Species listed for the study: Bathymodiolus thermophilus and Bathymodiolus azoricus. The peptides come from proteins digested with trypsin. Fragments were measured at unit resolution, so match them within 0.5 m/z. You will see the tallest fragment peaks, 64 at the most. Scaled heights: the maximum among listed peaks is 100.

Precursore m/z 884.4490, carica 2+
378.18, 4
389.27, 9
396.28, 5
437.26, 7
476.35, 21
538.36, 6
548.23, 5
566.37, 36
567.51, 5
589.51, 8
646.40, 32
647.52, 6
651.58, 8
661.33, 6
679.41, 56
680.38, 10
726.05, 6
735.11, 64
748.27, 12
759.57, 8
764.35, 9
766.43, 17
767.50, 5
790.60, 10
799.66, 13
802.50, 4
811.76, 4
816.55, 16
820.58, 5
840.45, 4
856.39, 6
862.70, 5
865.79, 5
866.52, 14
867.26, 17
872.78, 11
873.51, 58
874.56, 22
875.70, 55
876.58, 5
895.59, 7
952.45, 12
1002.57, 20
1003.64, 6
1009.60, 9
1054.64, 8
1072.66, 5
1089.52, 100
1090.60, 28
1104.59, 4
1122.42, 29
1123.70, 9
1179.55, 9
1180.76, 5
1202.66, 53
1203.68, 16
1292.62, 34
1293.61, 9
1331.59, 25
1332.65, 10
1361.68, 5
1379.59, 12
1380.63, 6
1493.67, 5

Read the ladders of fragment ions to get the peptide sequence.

With a charge of 2+, the precursor at m/z 884.4490 amounts to 1766.883 Da as a neutral molecule.

y series, read from the C-terminus, starting from water plus a proton (19.018):
y? 389.27: +370.25 = unidentified residues
y? 476.35: +87.08 = S
y? 589.51: +113.16 = L/I
y? 646.40: +56.89 = G
y? 759.57: +113.17 = L/I
y? 816.55: +56.98 = G
y? 873.51: +56.96 = G
y? 1002.57: +129.06 = E
y? 1089.52: +86.95 = S
y? 1202.66: +113.14 = L/I
y? 1331.59: +128.93 = E
Gap between the last y ion and the whole peptide (MH+): 436.30 = unidentified residues

From the N-terminus, the b series, with one proton (1.007) as its origin:
b? 437.26: +436.25 = unidentified residues
b? 566.37: +129.11 = E
b? 679.41: +113.04 = L/I
b? 766.43: +87.02 = S
b? 895.59: +129.16 = E
b? 952.45: +56.86 = G
b? 1009.60: +57.15 = G
b? 1122.42: +112.82 = L/I
b? 1179.55: +57.13 = G
b? 1292.62: +113.07 = L/I
b? 1379.59: +86.97 = S
b? 1493.67: +114.08 = perhaps N, or G + G
Last b ion to whole peptide (MH+, less water): 256.21 = perhaps K/Q + K/Q

Reading, N- to C-terminus: <gap 436.25>ELSEGGLGLS<gap 114.08><gap 256.21> (unresolved stretches are given as masses). Any L could be I.

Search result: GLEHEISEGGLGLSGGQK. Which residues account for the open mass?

GLEH weighs 436.207, for the gap of 436.25.
GG weighs 114.043, for the gap of 114.08.
QK weighs 256.154, for the gap of 256.21.
The peptide's calculated mass is 1766.880 Da.

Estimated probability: 0.99
Identified fragments:
* 389.27 = y4
* 476.35 = y5 +S
* 589.51 = y6 +L
* 646.40 = y7 +G
* 759.57 = y8 +L
* 816.55 = y9 +G
* 873.51 = y10 +G
* 1002.57 = y11 +E
* 1089.52 = y12 +S
* 1202.66 = y13 +I
* 1331.59 = y14 +E
* 735.11 = y15++ +H
* 799.66 = y16++ +E
* 437.26 = b4
* 566.37 = b5 +E
* 679.41 = b6 +I
* 766.43 = b7 +S
* 895.59 = b8 +E
* 952.45 = b9 +G
* 1009.60 = b10 +G
* 1122.42 = b11 +L
* 1179.55 = b12 +G
* 1292.62 = b13 +L
* 1379.59 = b14 +S
* 1493.67 = b16 +GG
* 1072.66 = y12-NH3
* 790.60 = y16-H2O++
* 548.23 = b5-H2O
* 661.33 = b6-H2O
* 748.27 = b7-H2O
* 1104.59 = b11-H2O
* 1361.68 = b14-H2O
* 538.36 = a5
* 867.26 = a8
* 875.70 = precursor-H2O++
* 567.51 = b5 isotope
* 647.52 = y7 isotope
* 680.38 = b6 isotope
* 767.50 = b7 isotope
* 874.56 = y10 isotope
* 1003.64 = y11 isotope
* 1090.60 = y12 isotope
* 1203.68 = y13 isotope
* 1293.61 = b13 isotope
* 1332.65 = y14 isotope
* 1380.63 = b14 isotope